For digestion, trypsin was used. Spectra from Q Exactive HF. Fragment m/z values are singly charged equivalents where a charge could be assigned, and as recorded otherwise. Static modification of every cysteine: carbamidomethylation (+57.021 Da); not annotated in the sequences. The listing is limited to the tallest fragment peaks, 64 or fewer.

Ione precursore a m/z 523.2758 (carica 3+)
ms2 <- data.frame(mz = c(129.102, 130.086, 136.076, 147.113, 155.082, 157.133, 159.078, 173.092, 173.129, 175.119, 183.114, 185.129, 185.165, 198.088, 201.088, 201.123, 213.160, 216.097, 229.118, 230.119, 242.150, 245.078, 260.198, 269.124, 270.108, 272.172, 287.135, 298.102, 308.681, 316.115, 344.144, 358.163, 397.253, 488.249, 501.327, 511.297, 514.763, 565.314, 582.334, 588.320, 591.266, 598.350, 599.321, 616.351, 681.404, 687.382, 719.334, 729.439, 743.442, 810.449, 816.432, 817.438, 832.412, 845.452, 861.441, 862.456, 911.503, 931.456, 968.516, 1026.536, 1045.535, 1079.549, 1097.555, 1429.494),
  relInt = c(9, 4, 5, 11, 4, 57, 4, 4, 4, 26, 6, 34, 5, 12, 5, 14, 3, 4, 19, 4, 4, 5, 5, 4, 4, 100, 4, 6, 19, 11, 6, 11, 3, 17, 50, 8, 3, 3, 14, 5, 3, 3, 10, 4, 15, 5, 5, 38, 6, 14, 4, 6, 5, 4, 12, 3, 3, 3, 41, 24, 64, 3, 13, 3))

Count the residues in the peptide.
16 residues.

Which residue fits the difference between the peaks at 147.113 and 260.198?
Peak-to-peak difference 113.085; matches leucine or isoleucine (L/I), residue mass 113.084.

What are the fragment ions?
| m/z | ion |
|---|---|
| 147.113 | y1 |
| 260.198 | y2 |
| 397.253 | y3 |
| 511.297 | y4 |
| 582.334 | y5 |
| 681.404 | y6 |
| 810.449 | y7 |
| 911.503 | y8 |
| 968.516 | y9 |
| 1097.555 | y10 |
| 185.129 | b2 |
| 129.102 | y1-18 |
| 130.086 | y1-17 |
| 565.314 | y5-17 |
| 1079.549 | y10-18 |
| 157.133 | a2 |
| 198.088 | int AGS-18 |
| 216.097 | int AGS |
| 287.135 | int AAGS |

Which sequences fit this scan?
{"LAAGSAEGTEVANHLK": "99%"}

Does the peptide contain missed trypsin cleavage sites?
No missed cleavages.